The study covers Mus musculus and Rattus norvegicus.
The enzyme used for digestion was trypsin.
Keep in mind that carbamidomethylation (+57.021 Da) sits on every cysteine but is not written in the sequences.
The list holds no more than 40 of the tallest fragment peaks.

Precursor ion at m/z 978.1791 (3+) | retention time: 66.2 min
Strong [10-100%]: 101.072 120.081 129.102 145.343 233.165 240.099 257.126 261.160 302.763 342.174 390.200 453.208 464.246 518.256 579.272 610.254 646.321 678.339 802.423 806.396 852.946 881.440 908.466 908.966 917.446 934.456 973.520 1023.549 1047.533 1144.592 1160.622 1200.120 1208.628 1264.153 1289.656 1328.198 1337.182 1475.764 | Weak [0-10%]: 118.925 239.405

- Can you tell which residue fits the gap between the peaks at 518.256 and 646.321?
  The spacing comes out at 128.065. That corresponds to glutamine (Q), residue mass 128.059.

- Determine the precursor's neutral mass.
  The m/z less the proton mass (1.00728), all multiplied by 3, is 2931.515 Da.

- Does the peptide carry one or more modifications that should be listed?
  Modifications to report: none.

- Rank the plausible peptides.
    FLEQQNQVLQTKWELLQQVDTSTR 99%

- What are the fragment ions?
  464.246 is y4, 579.272 is y5, 678.339 is y6, 806.396 is y7, 934.456 is y8, 1047.533 is y9, 1160.622 is y10, 1289.656 is y11, 1475.764 is y12, 802.423 is y13 2+, 852.946 is y14 2+, 973.520 is y16 2+, 261.160 is b2, 390.200 is b3, 518.256 is b4, 646.321 is b5, 917.446 is y8-NH3, 908.466 is y15-NH3 2+, 233.165 is a2, 257.126 is int QQ, 342.174 is int NQV, 101.072 is immonium Q, 120.081 is immonium F, 908.966 is y15-NH3 2+ 13C

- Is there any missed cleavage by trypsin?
  1 left uncut: after K12.